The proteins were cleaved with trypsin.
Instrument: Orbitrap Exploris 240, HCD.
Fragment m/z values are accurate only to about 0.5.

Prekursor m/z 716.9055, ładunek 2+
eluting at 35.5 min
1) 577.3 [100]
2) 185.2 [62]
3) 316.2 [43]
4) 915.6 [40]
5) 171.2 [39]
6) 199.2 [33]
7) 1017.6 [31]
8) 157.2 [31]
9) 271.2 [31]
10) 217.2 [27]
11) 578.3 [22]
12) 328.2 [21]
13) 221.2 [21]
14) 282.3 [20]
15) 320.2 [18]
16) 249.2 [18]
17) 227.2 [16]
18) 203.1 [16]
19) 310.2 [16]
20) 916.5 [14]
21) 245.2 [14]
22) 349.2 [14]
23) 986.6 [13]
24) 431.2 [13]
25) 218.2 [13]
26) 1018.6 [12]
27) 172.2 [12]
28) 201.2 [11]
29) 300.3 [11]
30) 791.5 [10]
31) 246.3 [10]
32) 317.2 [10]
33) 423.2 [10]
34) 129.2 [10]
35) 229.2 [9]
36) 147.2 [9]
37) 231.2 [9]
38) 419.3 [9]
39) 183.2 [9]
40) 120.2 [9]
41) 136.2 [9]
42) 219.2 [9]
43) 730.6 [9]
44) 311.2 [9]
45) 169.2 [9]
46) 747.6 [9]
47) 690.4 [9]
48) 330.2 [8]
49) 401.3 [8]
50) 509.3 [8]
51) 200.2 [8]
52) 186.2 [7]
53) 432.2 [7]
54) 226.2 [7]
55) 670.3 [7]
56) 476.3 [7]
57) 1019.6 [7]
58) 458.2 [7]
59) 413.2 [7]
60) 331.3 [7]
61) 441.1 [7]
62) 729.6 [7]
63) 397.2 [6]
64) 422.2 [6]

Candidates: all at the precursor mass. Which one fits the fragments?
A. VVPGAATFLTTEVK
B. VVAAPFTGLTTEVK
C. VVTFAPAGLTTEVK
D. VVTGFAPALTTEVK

VVTFAPAGLTTEVK, choice C. How many b and y ions match? 7 for A, 7 for B, 11 for C and 7 for D.

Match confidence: 99%
Fragment ions: y5 577.3 | y9 915.6 | a2 171.2 | b2 199.2 | y5 isotope 578.3 | b3-H2O 282.3 | y9 isotope 916.5 | y10 986.6 | b3 300.3 | y1-H2O 129.2 | y2-NH3 229.2 | y1 147.2 | a4 419.3 | F immonium 120.2 | y7 747.6 | y6 690.4 | y4 476.3 | y7-H2O 729.6